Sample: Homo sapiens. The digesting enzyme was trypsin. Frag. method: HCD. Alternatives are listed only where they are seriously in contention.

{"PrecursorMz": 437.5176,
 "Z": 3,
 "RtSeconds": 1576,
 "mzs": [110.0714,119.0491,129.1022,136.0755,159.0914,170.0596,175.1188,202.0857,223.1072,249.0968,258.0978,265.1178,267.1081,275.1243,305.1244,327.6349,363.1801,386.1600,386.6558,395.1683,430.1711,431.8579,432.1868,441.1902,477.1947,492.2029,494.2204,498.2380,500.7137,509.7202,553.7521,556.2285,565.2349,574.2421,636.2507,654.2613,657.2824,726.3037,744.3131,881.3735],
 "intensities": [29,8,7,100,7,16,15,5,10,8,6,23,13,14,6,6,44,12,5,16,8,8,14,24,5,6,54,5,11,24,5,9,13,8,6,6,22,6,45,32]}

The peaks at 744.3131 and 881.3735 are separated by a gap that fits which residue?
Here the gap is 137.0604, a match for histidine (H) with its residue mass of 137.0589.

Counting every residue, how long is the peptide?
10 residues long.

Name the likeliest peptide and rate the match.
YEHHSYMGMR (confidence 0.99)

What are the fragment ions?
110.0714 = imm(H); 136.0755 = imm(Y); 175.1188 = y1; 249.0968 = EH-18 internal; 265.1178 = a2; 267.1081 = EH internal; 275.1243 = HH internal; 327.6349 = b5^2; 363.1801 = y3; 430.1711 = b3; 432.1868 = y7-18^2; 441.1902 = y7^2; 477.1947 = y4-17; 494.2204 = y4; 500.7137 = y8-18^2; 509.7202 = y8^2; 565.2349 = y9-18^2; 574.2421 = y9^2; 636.2507 = b5-18; 654.2613 = b5; 657.2824 = y5; 726.3037 = y6-18; 744.3131 = y6; 881.3735 = y7